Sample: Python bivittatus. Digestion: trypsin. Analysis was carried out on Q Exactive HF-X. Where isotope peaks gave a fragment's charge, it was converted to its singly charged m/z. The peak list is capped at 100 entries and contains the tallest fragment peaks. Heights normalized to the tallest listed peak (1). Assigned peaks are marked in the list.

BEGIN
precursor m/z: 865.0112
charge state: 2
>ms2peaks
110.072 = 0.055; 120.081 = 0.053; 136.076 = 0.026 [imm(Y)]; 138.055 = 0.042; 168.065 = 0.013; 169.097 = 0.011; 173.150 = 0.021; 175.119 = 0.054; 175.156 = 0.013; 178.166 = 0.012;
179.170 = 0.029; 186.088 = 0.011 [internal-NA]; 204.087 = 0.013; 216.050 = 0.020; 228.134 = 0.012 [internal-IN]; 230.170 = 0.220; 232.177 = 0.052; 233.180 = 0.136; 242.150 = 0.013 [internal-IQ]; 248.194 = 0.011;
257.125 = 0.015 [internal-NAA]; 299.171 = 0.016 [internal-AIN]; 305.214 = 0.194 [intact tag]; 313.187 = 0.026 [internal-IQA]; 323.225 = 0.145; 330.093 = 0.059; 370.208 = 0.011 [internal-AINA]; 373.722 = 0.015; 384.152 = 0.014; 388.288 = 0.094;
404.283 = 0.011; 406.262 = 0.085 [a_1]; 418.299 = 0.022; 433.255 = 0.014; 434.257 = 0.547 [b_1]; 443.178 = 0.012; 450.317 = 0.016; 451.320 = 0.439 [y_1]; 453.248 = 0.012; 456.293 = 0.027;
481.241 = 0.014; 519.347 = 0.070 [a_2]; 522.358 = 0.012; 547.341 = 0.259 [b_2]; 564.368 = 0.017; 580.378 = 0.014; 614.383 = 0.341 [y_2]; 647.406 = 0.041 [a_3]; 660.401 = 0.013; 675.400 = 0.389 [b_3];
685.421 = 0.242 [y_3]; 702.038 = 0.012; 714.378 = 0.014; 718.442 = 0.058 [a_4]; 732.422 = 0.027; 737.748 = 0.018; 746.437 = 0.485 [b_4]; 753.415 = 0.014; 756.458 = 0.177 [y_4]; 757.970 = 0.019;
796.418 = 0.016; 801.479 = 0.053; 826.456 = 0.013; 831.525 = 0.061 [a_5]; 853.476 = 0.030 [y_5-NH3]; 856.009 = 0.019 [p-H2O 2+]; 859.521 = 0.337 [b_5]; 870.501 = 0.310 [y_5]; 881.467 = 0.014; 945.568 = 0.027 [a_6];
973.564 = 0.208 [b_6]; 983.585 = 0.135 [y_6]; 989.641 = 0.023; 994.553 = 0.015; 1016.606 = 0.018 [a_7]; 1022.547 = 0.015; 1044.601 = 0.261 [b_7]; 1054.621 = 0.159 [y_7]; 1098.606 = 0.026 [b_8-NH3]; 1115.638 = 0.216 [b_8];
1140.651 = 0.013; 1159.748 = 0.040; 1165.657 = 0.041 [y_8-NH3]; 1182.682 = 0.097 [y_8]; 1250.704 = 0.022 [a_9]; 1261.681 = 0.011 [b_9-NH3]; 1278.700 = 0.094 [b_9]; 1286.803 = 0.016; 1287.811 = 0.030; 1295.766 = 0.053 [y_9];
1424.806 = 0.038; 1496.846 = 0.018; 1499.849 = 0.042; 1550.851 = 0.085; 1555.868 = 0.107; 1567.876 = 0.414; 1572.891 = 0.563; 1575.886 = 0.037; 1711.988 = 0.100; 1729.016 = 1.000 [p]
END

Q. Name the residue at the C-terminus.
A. That is lysine (K).

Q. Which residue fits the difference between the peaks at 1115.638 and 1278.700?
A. With a residue mass of 163.063, tyrosine (Y) matches the gap of 163.062.

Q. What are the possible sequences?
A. (tmtpro)-EIQAINAAYK(tmtpro), probability 99%